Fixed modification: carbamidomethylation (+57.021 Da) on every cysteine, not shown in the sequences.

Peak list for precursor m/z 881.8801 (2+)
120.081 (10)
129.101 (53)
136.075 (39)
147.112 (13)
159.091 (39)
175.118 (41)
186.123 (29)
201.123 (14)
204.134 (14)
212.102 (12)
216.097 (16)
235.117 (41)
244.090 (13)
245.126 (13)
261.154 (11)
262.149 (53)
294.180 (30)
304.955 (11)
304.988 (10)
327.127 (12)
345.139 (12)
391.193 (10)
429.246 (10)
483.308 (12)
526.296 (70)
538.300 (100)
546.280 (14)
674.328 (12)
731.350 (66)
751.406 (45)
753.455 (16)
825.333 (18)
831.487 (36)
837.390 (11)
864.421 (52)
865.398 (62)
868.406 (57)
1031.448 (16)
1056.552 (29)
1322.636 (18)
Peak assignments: y1 +R at 175.118; y2 +S at 262.149; y3 +E at 391.193; y5 +PW at 674.328; y6 +G at 731.350; y7 +H at 868.406; y13 2+ at 825.333; b2 +LS at 201.123; y2-NH3 at 245.126; Y immonium at 136.075; W immonium at 159.091
Ranking:
1) LSQDQCYHGPWESR (0.99)
PTMs: only the fixed ones
Elemental formula: C75H107N23O25S
Precursor mass error: -4.1 ppm
Bond coverage: 8 of 13
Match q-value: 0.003
Species: Mus musculus
Observed mass: 1761.746 Da
Residues whose order the peaks leave open: Q3-Y7, P10-W11

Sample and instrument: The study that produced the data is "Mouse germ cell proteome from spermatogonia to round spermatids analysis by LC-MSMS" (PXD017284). Sampled organism(s): Mus musculus. Protease used: trypsin. Spectra were recorded on Q Exactive HF using HCD fragmentation.